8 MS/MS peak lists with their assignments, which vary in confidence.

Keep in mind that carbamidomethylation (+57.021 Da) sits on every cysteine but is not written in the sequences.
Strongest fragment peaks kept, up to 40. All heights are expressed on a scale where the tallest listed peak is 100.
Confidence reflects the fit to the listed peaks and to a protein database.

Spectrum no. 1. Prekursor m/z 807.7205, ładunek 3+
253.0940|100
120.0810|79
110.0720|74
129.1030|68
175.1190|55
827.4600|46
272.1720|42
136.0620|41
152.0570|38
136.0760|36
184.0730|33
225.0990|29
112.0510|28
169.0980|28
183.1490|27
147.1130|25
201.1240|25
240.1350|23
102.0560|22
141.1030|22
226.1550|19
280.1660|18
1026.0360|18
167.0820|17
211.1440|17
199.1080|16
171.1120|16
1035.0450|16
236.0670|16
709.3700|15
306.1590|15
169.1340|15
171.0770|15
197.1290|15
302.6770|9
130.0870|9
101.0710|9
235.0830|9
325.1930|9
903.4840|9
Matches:
- DHS[Phospho]GTSTPARPIPTFNTPSSLR at M+2 | very low, 20%
- DHSGTST[Phospho]PARPIPTFNTPSSLR at M+2 | very low, 20%
- DHSGT[Phospho]STPARPIPTFNTPSSLR at M+2 | very low, 5%
- DHSGTS[Phospho]TPARPIPTFNTPSSLR at M+2 | very low, 5%
Identified fragments under the best match: Imm-H (110.0720), Imm-F (120.0810), y_1 (175.1190), a_2 (225.0990), b_2-H2O (235.0830), b_2 (253.0940), y_5 2+ (280.1660), y_15 2+ (827.4600), y_8-H2O (903.4840), y_20-H3PO4 2+ (1035.0450)

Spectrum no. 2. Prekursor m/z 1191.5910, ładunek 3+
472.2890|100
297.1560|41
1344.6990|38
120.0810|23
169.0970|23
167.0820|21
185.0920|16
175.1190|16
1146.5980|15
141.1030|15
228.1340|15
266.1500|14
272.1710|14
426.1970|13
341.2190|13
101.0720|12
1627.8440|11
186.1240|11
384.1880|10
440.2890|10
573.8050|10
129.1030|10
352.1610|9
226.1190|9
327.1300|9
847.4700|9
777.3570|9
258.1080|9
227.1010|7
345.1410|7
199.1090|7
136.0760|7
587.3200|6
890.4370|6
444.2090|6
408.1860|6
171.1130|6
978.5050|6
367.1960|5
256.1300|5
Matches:
- QESVP[Oxidation]QGSPEQAILS[Phospho]PAQPSVPTPAMFIDPSLR at M+2 | very low, 30%
- QESVPQGSP[Oxidation]EQAILS[Phospho]PAQPSVPTPAMFIDPSLR at M+2 | very low, 30%
- QESVPQGSPEQAILS[Phospho]P[Oxidation]AQPSVPTPAMFIDPSLR at M+2 | very low, 30%
Identified fragments under the best match: a_1 (101.0720), Imm-F (120.0810), int PA-CO (141.1030), int SP-H2O (167.0820), int PA (169.0970), int PT-CO (171.1130), y_1 (175.1190), int SP (185.0920), int PT (199.1090), int QP (226.1190), int PE (227.1010), y_4-NH3 2+ (228.1340), b_2 (258.1080), int PAQ (297.1560), b_3-H2O (327.1300), b_3 (345.1410), int PTPA (367.1960), int AQPS (384.1880), b_4-H2O (426.1970), b_4 (444.2090), y_4 (472.2890), y_10 2+ (573.8050), y_5 (587.3200), y_7 (847.4700), y_8 (978.5050), y_10 (1146.5980), y_12 (1344.6990), y_15 (1627.8440)

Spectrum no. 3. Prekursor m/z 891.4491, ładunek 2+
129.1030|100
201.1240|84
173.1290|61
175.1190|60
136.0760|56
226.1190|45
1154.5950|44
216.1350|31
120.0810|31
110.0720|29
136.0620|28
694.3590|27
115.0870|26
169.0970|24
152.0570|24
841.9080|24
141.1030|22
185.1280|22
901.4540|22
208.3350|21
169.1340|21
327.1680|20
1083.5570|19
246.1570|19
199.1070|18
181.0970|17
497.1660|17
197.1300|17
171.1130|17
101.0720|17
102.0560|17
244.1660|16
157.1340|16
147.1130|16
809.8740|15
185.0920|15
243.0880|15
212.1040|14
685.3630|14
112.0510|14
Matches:
- TVLSKAS[Phospho]LNALNNEAR at M+1 | high, 90%
Identified fragments: Imm-E (102.0560), a_2 (173.1290), y_1 (175.1190), b_2 (201.1240), y_2 (246.1570), y_13-H3PO4 2+ (685.3630), y_8 (901.4540), y_10-H3PO4 (1083.5570), y_11-H3PO4 (1154.5950)

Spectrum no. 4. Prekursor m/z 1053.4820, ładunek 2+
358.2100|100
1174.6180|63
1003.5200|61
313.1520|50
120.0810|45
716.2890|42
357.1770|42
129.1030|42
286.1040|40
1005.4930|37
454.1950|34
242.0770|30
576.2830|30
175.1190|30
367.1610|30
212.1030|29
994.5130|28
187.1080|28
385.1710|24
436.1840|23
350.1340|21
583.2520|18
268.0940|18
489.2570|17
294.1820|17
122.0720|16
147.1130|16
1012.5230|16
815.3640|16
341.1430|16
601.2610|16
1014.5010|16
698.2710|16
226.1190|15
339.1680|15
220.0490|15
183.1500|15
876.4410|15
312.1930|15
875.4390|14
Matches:
- TS[Phospho]DVSFDVPLTSSISMPNK at M+1 | low, 40%
- T[Phospho]SDVSFDVPLTSSISMPNK at M+1 | very low, 25%
- TSDVS[Phospho]FDVPLTSSISMPNK at M+1 | very low, 25%
Identified fragments under the best match: Imm-F (120.0810), y_1-H2O (129.1030), y_1 (147.1130), b_3-H3PO4 (286.1040), int PLT-H2O (294.1820), int PLT (312.1930), int SFD (350.1340), y_3 (358.2100), b_4-H3PO4 (385.1710), y_5 (576.2830), y_11 (1174.6180)

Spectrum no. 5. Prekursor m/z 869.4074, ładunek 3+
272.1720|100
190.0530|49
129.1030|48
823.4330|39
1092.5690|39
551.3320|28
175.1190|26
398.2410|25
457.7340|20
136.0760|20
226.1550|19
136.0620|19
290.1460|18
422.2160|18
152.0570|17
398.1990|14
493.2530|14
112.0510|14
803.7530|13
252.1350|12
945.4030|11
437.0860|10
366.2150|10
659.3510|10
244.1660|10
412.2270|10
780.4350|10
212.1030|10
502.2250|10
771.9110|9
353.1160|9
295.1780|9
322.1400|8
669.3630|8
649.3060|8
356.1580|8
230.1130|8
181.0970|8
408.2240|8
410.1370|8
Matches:
- KAES[Phospho]PLSDAAAS[Phospho]PKPTAPGPSSPGPK at M+1 | moderate, 70%
- KAES[Phospho]PLS[Phospho]DAAASPKPTAPGPSSPGPK at M+1 | very low, 15%
- KAESPLS[Phospho]DAAAS[Phospho]PKPTAPGPSSPGPK at M+1 | very low, 5%
Identified fragments under the best match: y_1-H2O (129.1030), y_2-H2O (226.1550), y_2 (244.1660), int PGP (252.1350), b_4-H3PO4 (398.1990), y_4 (398.2410), y_7 (669.3630), y_9 (823.4330), y_12 (1092.5690)

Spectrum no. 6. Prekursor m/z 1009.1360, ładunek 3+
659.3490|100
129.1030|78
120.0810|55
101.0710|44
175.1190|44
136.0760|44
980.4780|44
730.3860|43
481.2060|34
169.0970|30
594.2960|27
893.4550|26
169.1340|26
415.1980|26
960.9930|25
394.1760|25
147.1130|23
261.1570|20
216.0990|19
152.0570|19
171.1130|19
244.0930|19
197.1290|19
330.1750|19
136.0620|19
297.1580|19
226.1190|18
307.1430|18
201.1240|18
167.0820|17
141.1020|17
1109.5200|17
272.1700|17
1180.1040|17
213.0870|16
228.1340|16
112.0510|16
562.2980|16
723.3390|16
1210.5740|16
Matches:
- LGTDT[Phospho]PPVRPVSAYS[Phospho]LTESYAPGAGTTR at M+1 | low, 40%
- LGTDT[Phospho]PPVRPVS[Phospho]AYSLTESYAPGAGTTR at M+1 | very low, 25%
- LGT[Phospho]DTPPVRPVSAYS[Phospho]LTESYAPGAGTTR at M+1 | very low, 10%
- LGT[Phospho]DTPPVRPVS[Phospho]AYSLTESYAPGAGTTR at M+1 | very low, 5%
Identified fragments under the best match: Imm-Y (136.0760), b_2 (171.1130), y_1 (175.1190), int APG (226.1190), int APGA (297.1580), y_7 2+ (330.1750), y_6 (562.2980), y_7 (659.3490), y_8 (730.3860), y_9 (893.4550), y_10 (980.4780), y_11 (1109.5200), y_23-H3PO4 2+ (1180.1040), y_12 (1210.5740)

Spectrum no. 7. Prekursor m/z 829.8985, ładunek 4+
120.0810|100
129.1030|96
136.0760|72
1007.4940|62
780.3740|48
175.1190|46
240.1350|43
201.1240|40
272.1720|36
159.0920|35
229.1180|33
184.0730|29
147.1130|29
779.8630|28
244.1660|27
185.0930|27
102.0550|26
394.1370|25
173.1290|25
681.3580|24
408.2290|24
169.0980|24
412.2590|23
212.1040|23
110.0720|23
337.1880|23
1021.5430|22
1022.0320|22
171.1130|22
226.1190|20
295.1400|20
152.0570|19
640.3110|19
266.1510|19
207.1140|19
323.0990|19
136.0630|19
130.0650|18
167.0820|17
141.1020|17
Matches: no confident match

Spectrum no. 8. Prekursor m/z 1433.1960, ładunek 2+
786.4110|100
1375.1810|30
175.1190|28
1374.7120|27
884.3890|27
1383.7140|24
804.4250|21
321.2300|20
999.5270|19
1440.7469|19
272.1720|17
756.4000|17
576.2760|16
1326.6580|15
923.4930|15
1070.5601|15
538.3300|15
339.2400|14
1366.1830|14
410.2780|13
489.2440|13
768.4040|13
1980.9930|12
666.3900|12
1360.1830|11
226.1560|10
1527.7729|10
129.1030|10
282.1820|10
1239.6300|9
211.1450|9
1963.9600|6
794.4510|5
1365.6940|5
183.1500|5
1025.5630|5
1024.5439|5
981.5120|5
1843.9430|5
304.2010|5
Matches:
- KPLAQQQETSQSPSSVAGGVPLSGTSS[Phospho]R at M+1 | low, 50%
- KPLAQQQETSQSPSSVAGGVPLSGT[Phospho]SSR at M+1 | very low, 20%
- KPLAQQQETSQSPSSVAGGVPLSGTS[Phospho]SR at M+1 | very low, 20%
Identified fragments under the best match: y_1 (175.1190), int PL-CO (183.1500), int PL (211.1450), b_2 (226.1560), int PLA (282.1820), b_3-H2O (321.2300), b_3 (339.2400), b_4 (410.2780), y_5-H3PO4 (489.2440), b_5 (538.3300), y_6-H3PO4 (576.2760), b_6 (666.3900), y_8-H3PO4 (786.4110), b_7 (794.4510), y_8 (884.3890), b_8 (923.4930), y_11-H3PO4 (999.5270), b_9 (1024.5439), y_12-H3PO4 (1070.5601), b_11 (1239.6300), b_12 (1326.6580), prec-H3PO4 2+ (1383.7140), y_16-H3PO4 (1440.7469), y_17-H3PO4 (1527.7729), y_20-H3PO4 (1843.9430), b_20-NH3 (1963.9600), b_20 (1980.9930)

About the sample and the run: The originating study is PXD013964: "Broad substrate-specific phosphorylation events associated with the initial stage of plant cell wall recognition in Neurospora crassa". The sample analysed here came from Neurospora crassa. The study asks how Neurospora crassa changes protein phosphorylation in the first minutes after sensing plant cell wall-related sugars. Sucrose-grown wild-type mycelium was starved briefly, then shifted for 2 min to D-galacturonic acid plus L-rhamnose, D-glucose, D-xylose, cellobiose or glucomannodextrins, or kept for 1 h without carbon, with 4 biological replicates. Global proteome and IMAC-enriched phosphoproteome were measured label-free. The proteins had been digested by trypsin. Data acquired on Q Exactive.